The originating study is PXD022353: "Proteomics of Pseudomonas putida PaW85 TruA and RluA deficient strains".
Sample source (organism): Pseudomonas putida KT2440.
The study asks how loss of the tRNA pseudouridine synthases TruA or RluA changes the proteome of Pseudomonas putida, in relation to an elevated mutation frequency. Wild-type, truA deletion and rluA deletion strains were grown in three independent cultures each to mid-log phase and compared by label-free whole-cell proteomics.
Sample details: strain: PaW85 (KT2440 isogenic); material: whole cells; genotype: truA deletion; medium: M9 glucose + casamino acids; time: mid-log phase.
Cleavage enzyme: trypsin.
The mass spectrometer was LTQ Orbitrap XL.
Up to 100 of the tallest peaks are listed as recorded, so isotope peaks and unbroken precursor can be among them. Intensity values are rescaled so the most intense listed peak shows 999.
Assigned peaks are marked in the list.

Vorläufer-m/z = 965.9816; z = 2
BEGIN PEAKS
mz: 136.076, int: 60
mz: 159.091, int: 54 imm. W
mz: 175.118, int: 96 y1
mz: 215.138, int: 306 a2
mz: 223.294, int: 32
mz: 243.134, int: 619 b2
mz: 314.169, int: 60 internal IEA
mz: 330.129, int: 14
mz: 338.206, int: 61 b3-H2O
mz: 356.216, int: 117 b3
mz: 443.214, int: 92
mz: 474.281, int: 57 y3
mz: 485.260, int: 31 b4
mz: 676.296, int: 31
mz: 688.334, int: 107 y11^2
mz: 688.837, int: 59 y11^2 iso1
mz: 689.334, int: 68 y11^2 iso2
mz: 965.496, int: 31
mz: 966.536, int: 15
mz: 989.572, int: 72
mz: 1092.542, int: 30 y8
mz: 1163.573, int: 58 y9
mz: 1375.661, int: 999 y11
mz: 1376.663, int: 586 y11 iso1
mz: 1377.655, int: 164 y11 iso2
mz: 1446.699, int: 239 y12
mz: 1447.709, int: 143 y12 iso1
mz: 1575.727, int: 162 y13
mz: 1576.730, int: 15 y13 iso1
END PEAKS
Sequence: EIIEAPDADQLFDWLR
Posterior probability: 0.99
Next best: none found
Chemical formula: C88H131N21O28; Error: +0.7 ppm; Bonds covered: 8 of 15; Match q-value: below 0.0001; Observed mass: 1929.949 Da